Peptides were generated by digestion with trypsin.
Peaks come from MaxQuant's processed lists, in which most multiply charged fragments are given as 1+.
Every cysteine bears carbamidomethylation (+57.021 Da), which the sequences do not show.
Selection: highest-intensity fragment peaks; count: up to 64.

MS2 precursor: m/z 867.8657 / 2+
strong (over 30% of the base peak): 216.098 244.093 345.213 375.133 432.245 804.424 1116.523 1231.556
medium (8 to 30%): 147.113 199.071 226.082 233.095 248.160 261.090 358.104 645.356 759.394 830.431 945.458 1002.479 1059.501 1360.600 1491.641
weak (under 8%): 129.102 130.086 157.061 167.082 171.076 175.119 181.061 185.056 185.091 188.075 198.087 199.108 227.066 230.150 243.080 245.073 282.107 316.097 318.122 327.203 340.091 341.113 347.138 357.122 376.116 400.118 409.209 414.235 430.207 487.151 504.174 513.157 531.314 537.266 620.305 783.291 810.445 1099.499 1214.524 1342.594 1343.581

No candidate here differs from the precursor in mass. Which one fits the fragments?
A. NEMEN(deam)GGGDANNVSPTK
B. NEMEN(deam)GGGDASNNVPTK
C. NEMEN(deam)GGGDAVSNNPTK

Select A (NEMEN(deam)GGGDANNVSPTK). Matched b and y ions: 18 for A, 15 for B and 15 for C.

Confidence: 0.99
Annotation:
129.102	y1-H2O
130.086	y1-NH3
147.113	y1
167.082	internal SP-H2O
185.091	internal SP
199.108	internal PT
216.098	a2
226.082	b2-H2O
227.066	b2-NH3
230.150	y2-H2O
233.095	internal EM-CO
243.080	internal EM-H2O
244.093	b2
248.160	y2
261.090	internal EM
327.203	y3-H2O
345.213	y3
347.138	a3
357.122	b3-H2O
358.104	b3-NH3
375.133	b3
376.116	internal MEN(deam)
414.235	y4-H2O
432.245	y4
487.151	b4-NH3
504.174	b4
531.314	y5
645.356	y6
759.394	y7
830.431	y8
945.458	y9
1002.479	y10
1059.501	y11
1099.499	y12-NH3
1116.523	y12
1214.524	y13-NH3
1231.556	y13
1342.594	y14-H2O
1343.581	y14-NH3
1360.600	y14
1491.641	y15